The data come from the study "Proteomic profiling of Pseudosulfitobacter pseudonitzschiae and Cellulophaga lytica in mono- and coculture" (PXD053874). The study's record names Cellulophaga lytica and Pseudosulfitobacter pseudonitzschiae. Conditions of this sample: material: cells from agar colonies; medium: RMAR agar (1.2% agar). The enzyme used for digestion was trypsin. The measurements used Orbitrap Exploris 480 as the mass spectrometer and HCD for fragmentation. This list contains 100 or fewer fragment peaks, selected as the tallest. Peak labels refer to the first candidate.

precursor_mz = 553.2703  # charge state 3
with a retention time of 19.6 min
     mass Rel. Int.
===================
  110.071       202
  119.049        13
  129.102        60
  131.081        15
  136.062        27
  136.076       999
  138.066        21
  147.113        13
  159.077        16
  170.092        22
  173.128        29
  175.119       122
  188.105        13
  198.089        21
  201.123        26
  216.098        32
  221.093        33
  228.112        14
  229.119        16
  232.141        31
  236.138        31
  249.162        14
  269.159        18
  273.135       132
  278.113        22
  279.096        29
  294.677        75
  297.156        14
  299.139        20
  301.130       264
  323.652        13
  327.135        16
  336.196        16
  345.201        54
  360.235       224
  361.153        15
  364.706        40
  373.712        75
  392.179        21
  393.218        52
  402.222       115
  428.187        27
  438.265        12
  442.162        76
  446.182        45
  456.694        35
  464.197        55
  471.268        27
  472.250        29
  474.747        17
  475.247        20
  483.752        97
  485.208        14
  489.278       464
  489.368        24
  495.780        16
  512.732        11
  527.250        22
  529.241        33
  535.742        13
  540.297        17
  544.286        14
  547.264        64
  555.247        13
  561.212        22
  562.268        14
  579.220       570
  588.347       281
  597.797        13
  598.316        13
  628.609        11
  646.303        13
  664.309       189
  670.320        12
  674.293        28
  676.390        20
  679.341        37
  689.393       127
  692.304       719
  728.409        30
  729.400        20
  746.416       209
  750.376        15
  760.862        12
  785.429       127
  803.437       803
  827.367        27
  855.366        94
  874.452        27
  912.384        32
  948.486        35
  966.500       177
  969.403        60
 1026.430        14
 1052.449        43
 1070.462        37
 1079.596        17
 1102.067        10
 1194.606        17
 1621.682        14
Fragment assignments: Y immonium 136.076 | y8 803.437 | b5 692.304 | b4 579.220 | y4 489.278 | y5 588.347 | b2 301.130 | y3 360.235 | y7 746.416 | H immonium 110.071 | a5 664.309 | y9 966.500 | a2 273.135 | y6 689.393 | y8-18 785.429 | y1 175.119 | y8^2 402.222 | y9^2 483.752 | b6 855.366 | internal YYD 442.162 | y5^2 294.677 | y7^2 373.712 | precursor-18^3 547.264 | b8 969.403 | b3 464.197 | y6^2 345.201 | y8-18^2 393.218 | b3-18 446.182 | b9-18 1052.449 | y7-18^2 364.706 | y12^2 679.341 | b9 1070.462 | y9-18 948.486 | b7^2 456.694 | internal YG 221.093 | internal GGT 216.098 | b7 912.384 | y4-18^2 236.138 | y7-18 728.409 | internal TV-28 173.128 | internal YD 279.096 | y4-17 472.250 | b5-18 674.293 | a6 827.367 | b6^2 428.187 | y4-18 471.268 | internal TV 201.123 | internal YGG 278.113 | b4-18 561.212 | internal YDI 392.179 | internal GGT-18 198.089 | internal YY-28 299.139 | y9-18^2 13C 475.247 | y9-18^2 474.747 | y11 1194.606 | y10^2 540.297 | internal GT 159.077 | internal YY 327.135 | y6-18^2 336.196 | internal DI 229.119 | internal GT-28 131.081 | b8^2 485.208 | internal YYDI 555.247
Ranking:
- HYYDIYGGTVEGKR | firm
PTMs: none
Calculated monoisotopic mass: 1656.7896 Da
Error: -0.3 ppm
Intensity explained: 92%
Bonds covered: 11 of 13
Precursor neutral mass: 1656.789 Da
Residues the ladder does not order: H1-Y2, G12-K13